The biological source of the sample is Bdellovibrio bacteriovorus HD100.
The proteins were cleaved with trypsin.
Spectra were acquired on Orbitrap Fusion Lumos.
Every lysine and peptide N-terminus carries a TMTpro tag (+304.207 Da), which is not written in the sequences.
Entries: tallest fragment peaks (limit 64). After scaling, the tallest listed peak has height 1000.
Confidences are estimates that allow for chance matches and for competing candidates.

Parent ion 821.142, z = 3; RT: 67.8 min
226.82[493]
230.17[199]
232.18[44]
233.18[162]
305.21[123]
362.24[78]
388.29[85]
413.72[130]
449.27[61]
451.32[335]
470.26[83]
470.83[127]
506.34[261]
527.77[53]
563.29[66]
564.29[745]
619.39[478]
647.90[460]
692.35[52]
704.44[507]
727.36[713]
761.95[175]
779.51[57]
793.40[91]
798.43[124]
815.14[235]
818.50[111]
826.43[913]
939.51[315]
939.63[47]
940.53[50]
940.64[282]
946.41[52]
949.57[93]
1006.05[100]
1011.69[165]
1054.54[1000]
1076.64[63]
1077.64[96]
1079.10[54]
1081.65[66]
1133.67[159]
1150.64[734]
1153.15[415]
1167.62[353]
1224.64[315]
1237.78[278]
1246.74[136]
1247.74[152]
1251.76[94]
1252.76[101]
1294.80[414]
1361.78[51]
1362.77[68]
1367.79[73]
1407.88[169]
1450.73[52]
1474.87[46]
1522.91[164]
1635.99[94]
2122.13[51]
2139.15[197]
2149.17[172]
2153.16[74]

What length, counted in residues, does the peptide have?
Its length is 15 residues.

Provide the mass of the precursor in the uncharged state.
It is 2460.404 Da, since (m/z − 1.00728) × 3 gives that value.

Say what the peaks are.
y1 +K 451.32, y3 +GK 940.64, y3++ 470.83, y4 +A 1011.69, y4++ 506.34, y6 +PE 1237.78, y6++ 619.39, y7 +G 1294.80, y7++ 647.90, y8 +L 1407.88, y8++ 704.44, y9 +D 1522.91, y9++ 761.95, y10 +I 1635.99, y10++ 818.50, y12++ +YV 949.57, b1 +G 362.24, b2 +S 449.27, b3 +D 564.29, b4 +Y 727.36, b5 +V 826.43, b6 +I 939.51, b7 +D 1054.54, b8 +L 1167.62, b9 +G 1224.64, b11 +PE 1450.73, b14++ +AGK 1006.05, a5 798.43, parent-H2O+++ 815.14, intact tag 305.21

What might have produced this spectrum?
GSDYVIDLGPEAGKK 99%

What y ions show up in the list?
y1, y3, y4, y6, y7, y8, y9, y10 and y12.

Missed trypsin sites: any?
Uncut after K14; total 1.

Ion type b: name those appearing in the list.
b1, b2, b3, b4, b5, b6, b7, b8, b9, b11 and b14.